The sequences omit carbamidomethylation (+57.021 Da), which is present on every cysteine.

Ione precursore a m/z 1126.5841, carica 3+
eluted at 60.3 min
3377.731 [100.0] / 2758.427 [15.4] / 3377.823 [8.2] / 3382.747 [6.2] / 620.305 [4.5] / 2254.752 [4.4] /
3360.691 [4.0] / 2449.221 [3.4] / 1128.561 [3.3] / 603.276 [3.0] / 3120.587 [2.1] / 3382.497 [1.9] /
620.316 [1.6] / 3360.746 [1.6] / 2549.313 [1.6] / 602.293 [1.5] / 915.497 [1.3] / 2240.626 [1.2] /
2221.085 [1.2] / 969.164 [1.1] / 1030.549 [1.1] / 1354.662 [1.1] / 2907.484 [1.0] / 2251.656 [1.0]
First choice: SGLTNFPIVTGDMNVGDNKLFLQGMGGPSIGIK
Confidence: uncertain, 60%
Competing matches: anything else - uncertain, 40%
Ion assignments: 602.29 is b6-H2O | 603.28 is b6-NH3 | 620.31 is b6 | 1030.55 is b10 | 2221.09 is b21 | 2449.22 is y24 | 2758.43 is y27 | 3120.59 is y30 | 3377.73 is precursor

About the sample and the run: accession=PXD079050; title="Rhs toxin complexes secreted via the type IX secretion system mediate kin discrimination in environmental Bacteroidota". Sample species: Chryseobacterium nematophagum. Sample conditions: material: culture supernatant (secreted proteins); time: overnight culture; extract: TCA precipitation. For digestion, trypsin was used. The mass spectrometer was timsTOF HT.